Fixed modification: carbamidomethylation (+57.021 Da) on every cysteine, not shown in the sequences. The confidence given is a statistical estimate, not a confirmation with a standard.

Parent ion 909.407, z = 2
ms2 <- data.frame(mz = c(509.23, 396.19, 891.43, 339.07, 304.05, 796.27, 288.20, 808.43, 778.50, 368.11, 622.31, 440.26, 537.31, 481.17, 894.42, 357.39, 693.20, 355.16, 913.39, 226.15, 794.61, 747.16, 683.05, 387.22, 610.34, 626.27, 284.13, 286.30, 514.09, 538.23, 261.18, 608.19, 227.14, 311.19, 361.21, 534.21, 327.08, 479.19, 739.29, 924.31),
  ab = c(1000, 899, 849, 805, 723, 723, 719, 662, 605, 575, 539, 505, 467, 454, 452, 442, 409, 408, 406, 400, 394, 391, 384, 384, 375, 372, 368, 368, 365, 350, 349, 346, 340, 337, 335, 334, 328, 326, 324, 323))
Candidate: [+42.0106]-MNM[+15.9949]DFNLFMNDIVR (60%); [+42.0106]-M[+15.9949]NMDFNLFMNDIVR (25%)
These differ only in where the modification sits.
Protein match: Bacilliredoxin BrxB (brxB, P54534); Taxon: Bacillus subtilis
Peaks accounted for, assuming the first: 288.20 -> b2, 894.42 -> y7, 747.16 -> y6, 387.22 -> y3, 924.31 -> b7

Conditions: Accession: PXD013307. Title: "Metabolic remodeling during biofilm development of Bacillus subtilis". Species: Bacillus subtilis subsp. subtilis NCIB 3610 = ATCC 6051 = DSM 10. The sample: strain: NCIB 3610; material: pellicle biofilm cells; time: 28 h. The protease here was trypsin. Fragmented by HCD. Fragment m/z values are accurate only to about 0.5.